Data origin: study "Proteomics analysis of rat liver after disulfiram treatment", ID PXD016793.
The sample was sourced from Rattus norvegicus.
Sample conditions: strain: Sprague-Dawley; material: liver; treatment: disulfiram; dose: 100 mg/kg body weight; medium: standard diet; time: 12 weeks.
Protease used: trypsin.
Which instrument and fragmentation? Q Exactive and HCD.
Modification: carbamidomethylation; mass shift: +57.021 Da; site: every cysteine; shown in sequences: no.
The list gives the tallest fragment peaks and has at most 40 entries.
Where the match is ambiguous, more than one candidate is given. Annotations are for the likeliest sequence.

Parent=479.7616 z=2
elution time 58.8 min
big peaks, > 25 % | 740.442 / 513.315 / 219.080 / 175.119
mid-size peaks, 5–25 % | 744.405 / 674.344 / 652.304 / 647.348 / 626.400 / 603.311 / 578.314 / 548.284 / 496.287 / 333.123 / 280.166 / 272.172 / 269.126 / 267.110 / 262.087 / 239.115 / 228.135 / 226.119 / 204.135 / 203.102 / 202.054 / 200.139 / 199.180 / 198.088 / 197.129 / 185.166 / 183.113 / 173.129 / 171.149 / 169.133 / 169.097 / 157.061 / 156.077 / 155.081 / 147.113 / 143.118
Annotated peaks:
- 175.119: y1+
- 513.315: y4+
- 626.400: y5+
- 740.442: y6+
- 219.080: b2+
- 333.123: b3+
- 496.287: y4-NH3+
- 155.081: b2-CH4SO+
- 269.126: b3-CH4SO+
- 200.139: internal-NI-CO
- 226.119: internal-PQ
- 228.135: internal-NI
- 262.087: internal-M[Oxidation]N
Best candidate: AM[Oxidation]NIPQIR
How sure: firm
Mods: oxidation on M2
Formula: C40H71N13O12S
Calculated monoisotopic mass: 957.5066 Da
Error: +2.1 ppm
Intensity explained: 54%
Bonds covered: 4 of 7
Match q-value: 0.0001
Protein match: Dihydropyrimidine dehydrogenase [NADP(+)] (Dpyd, O89000)
Residues: 165-172
Protein's organism: Rattus norvegicus
Measured neutral mass: 957.509 Da
Residues whose order the peaks leave open: A1-M2, P5-I7